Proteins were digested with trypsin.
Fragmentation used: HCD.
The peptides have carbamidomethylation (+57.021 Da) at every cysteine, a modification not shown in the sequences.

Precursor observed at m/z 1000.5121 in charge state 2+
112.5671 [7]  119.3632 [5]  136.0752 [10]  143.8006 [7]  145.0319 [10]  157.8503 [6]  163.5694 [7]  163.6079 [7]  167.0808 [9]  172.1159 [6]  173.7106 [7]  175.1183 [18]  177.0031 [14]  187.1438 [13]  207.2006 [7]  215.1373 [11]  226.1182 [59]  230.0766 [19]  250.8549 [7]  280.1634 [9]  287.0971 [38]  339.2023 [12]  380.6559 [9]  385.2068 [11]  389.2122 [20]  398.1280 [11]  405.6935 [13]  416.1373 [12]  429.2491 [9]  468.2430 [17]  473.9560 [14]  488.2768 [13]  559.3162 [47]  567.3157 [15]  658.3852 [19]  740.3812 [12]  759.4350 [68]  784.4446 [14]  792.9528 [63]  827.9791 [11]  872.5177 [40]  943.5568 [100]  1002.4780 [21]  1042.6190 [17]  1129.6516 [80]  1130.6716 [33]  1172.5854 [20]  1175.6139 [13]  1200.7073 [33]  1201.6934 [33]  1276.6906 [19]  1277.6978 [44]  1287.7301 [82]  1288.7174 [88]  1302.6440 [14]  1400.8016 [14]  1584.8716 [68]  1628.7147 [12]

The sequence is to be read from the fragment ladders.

In neutral form, the 2+ precursor at m/z 1000.5121 has a mass of 1999.010 Da.

Starting from water plus a proton (19.018), the y series reads from the C-terminus:
y1 175.1183: +156.1005 = R
y3 389.2122: +214.0939 = a gap that fits D + V (order open)
y4 488.2768: +99.0646 = V
y5 559.3162: +71.0394 = A
y6 658.3852: +99.0690 = V
y7 759.4350: +101.0498 = T
y8 872.5177: +113.0827 = L/I
y9 943.5568: +71.0391 = A
y10 1042.6190: +99.0622 = V
y11 1129.6516: +87.0326 = S
y12 1200.7073: +71.0557 = A
y13 1287.7301: +87.0228 = S
y14 1400.8016: +113.0715 = L/I
y16 1584.8716: +184.0700 = a gap that fits P + S (order open)
The last y ion falls 415.15 short of MH+, which corresponds to residues not identified by this step

b ladder from the N-terminus, baseline proton = 1.007:
b2 230.0766: +229.0693 = a gap that fits D + N (order open)
b3 287.0971: +57.0205 = G
b4 416.1373: +129.0402 = E

Result: <gap 229.0693>GE<gap 184.0700>LSASVALTVAV<gap 214.0939>R, incomplete where a mass is shown. L is written for L/I.

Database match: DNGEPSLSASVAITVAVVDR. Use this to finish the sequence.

229.0693 Da is DN, whose residues add up to 229.070.
184.0700 Da is PS, whose residues add up to 184.085.
214.0939 Da is VD, whose residues add up to 214.095.
Its calculated mass is 1999.022 Da, and the precursor gives 1999.010.

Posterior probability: 0.99
Labelled peaks:
y1 175.1183
int. IT-CO 187.1438
int. IT 215.1373
b2 230.0766
b3 287.0971
int. PSLS 385.2068
y3 389.2122
b4-H2O 398.1280
b4 416.1373
y4 488.2768
y5 559.3162
y6 658.3852
y7 759.4350
y16-NH3 2+ 784.4446
y16 2+ 792.9528
y8 872.5177
y9 943.5568
y10 1042.6190
y11 1129.6516
y12 1200.7073
y13 1287.7301
y14 1400.8016
y16 1584.8716